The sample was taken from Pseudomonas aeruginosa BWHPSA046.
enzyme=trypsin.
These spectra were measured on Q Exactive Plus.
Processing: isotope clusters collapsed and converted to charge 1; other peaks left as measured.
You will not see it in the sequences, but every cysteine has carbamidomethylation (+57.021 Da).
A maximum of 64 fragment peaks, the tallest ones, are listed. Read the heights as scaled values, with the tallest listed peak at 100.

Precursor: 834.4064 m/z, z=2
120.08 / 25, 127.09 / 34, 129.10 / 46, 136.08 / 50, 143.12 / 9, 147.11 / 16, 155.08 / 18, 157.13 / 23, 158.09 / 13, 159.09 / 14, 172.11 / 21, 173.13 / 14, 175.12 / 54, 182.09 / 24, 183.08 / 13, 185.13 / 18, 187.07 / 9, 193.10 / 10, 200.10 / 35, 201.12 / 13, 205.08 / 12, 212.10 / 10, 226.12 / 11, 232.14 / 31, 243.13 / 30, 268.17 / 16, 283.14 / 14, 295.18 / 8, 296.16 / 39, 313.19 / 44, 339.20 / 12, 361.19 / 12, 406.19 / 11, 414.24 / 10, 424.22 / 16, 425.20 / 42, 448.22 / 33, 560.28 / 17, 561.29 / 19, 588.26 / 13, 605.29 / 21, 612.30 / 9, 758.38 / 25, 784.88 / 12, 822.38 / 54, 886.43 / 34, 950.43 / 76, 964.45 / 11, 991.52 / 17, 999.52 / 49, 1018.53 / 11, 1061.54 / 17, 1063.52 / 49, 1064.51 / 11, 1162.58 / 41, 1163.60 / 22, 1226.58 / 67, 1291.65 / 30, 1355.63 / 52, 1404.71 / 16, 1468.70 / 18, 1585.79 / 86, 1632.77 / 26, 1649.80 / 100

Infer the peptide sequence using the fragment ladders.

The neutral mass of the precursor (m/z 834.4064, 2+) is 1666.798 Da.

y ions read from the C-terminal end; the starting point is water plus a proton (19.018):
y1 175.12: +156.10 = R
y2 232.14: +57.02 = G
y3 361.19: +129.05 = E
y4 448.22: +87.03 = S
y5 561.29: +113.07 = L/I
y7 822.38: +261.09 = perhaps C(+57.02) + T, or M(+15.99) + N (order unknown)
y8 950.43: +128.05 = Q
y9 1063.52: +113.09 = L/I
y10 1226.58: +163.06 = Y
y11 1355.63: +129.05 = E
y12 1468.70: +113.07 = L/I
Whole peptide (MH+) minus the last y ion: 199.11 = perhaps A + Q (order unknown)

The b ladder begins at 1.007 (a proton) and is read from the N-terminus:
b2 200.10: +199.09 = perhaps A + Q (order unknown)
b3 313.19: +113.09 = L/I
b5 605.29: +292.10 = perhaps E + Y (order unknown)

Partial sequence: [199.09 Da]LEYLQ[261.09 Da]LSEGR. Read L as L or I.

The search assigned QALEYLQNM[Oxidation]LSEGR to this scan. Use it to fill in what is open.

QA weighs 199.096, for the gap of 199.09.
NM[Oxidation] weighs 261.078, for the gap of 261.09.
Its calculated mass is 1666.798 Da, and the precursor gives 1666.798.

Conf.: 99%
Identified fragments: 136.08 = Y immonium, 157.13 = int AL-CO, 158.09 = y1-NH3, 172.11 = a2, 173.13 = int LS-CO, 175.12 = y1, 182.09 = b2-H2O, 183.08 = b2-NH3, 185.13 = int AL, 187.07 = int EG, 200.10 = b2, 201.12 = int LS, 232.14 = y2, 243.13 = int LE, 295.18 = b3-H2O, 296.16 = b3-NH3, 313.19 = b3, 361.19 = y3, 424.22 = b4-H2O, 425.20 = b4-NH3, 448.22 = y4, 561.29 = y5, 588.26 = b5-NH3, 605.29 = b5, 758.38 = y7-CH4SO, 822.38 = y7, 886.43 = y8-CH4SO, 950.43 = y8, 999.52 = y9-CH4SO, 1063.52 = y9, 1162.58 = y10-CH4SO, 1226.58 = y10, 1355.63 = y11, 1404.71 = y12-CH4SO, 1468.70 = y12